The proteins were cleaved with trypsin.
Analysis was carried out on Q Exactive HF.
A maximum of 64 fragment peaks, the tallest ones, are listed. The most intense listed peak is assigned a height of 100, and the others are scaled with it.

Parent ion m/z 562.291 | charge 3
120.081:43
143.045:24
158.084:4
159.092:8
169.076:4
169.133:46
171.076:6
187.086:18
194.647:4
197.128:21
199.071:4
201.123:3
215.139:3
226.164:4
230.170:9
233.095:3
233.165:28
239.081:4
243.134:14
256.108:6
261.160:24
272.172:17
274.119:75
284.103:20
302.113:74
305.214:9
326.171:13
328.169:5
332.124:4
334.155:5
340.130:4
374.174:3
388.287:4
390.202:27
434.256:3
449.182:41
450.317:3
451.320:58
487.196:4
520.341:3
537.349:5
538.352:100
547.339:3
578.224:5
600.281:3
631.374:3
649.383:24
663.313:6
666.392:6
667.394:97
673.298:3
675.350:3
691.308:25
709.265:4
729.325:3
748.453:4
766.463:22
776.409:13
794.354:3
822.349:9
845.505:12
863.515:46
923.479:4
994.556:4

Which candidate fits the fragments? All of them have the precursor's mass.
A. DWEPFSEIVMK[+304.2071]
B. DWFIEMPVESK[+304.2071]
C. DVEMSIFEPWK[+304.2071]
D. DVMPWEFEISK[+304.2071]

Answer: B (DWFIEMPVESK[+304.2071]).

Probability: 99%
Ion assignments:
* 451.32 = y1 +K[+304.2071]
* 226.16 = y1++
* 538.35 = y2 +S
* 667.39 = y3 +E
* 766.46 = y4 +V
* 863.52 = y5 +P
* 994.56 = y6 +M
* 302.11 = b2 +DW
* 449.18 = b3 +F
* 691.31 = b5 +IE
* 822.35 = b6 +M
* 520.34 = y2-H2O
* 649.38 = y3-H2O
* 748.45 = y4-H2O
* 845.51 = y5-H2O
* 776.41 = y10-H2O++
* 284.10 = b2-H2O
* 673.30 = b5-H2O
* 274.12 = a2
* 663.31 = a5
* 794.35 = a6
* 169.13 = internal PV-CO
* 197.13 = internal PV
* 215.14 = internal IE-CO
* 233.17 = internal FI-CO
* 243.13 = internal IE
* 261.16 = internal FI
* 326.17 = internal PVE
* 328.17 = internal MPV
* 334.16 = internal WF
* 374.17 = internal IEM
* 390.20 = internal FIE
* 120.08 = imm(F)
* 159.09 = imm(W)
* 305.21 = intact tag